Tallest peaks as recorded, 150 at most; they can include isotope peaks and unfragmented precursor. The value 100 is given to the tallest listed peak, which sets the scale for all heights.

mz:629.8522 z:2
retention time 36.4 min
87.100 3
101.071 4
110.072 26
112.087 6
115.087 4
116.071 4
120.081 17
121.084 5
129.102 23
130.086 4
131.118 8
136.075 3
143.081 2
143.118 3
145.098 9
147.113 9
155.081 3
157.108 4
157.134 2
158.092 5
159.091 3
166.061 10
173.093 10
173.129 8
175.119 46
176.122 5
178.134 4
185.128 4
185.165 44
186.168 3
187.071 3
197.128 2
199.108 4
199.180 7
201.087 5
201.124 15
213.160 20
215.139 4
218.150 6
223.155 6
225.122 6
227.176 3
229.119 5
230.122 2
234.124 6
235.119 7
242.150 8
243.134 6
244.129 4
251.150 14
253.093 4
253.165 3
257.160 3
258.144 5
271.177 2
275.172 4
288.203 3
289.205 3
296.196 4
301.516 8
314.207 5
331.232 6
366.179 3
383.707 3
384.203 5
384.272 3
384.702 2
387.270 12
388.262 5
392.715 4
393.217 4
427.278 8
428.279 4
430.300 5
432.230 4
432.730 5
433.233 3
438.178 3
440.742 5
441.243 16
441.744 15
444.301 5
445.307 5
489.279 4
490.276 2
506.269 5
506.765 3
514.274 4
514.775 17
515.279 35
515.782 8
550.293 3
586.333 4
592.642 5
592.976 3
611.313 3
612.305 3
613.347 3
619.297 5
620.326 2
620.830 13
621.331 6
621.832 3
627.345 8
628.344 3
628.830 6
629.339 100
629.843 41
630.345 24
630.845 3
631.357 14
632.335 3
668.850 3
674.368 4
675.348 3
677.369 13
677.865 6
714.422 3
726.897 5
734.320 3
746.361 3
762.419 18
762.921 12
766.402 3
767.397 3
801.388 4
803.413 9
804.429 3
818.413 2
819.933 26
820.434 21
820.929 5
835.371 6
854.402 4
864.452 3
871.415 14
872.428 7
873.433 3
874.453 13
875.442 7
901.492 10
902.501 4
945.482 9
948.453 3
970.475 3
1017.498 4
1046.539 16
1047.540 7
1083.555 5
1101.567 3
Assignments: y1 (147.113), y2 (218.150), y3 (331.232), y4 (430.300), y6 (674.368), y7 (803.413), y8 (874.453), y9 (945.482), y10 (1046.539), b2 (213.160), b3 (314.207), y1-H2O (129.102), y1-NH3 (130.086), y2-NH3 (201.124), y10-H2O^2+ (514.775), b3-H2O (296.196), a2 (185.165), p-H2O^2+ (620.830), p^2+ (629.843), int TAA (244.129), a2 isotope (186.168), p-H2O^2+ isotope (621.331), p-H2O^2+ 2nd isotope (621.832), p^2+ isotope (630.345), p^2+ 2nd isotope (630.845), y10 isotope (1047.540)
Sequence: IVTAAEEDVLAK - confident, 99%
Modifications: none
Elemental formula: C55H95N13O20
Explained intensity: 26%
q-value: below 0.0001
Organism: Streptomyces peucetius
Precursor neutral mass: 1257.690 Da
Order not shown by the fragments: I1-V2, E7-D8

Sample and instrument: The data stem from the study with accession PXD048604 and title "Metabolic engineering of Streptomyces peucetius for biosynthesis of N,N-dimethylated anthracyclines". Organism: Streptomyces peucetius subsp. caesius. The industrial Streptomyces peucetius strain G001 was engineered with aclarubicin and rhodomycin pathway genes and a dnrS deletion to produce N,N-dimethylated anthracyclines. Label-free quantitative proteomics of the engineered strain MAG304, grown in E1 medium and harvested after 2, 3 or 4 days, was used to check whether the P450 DoxA is abundant enough. enzyme=trypsin. Which instrument and fragmentation? Q Exactive HF and HCD.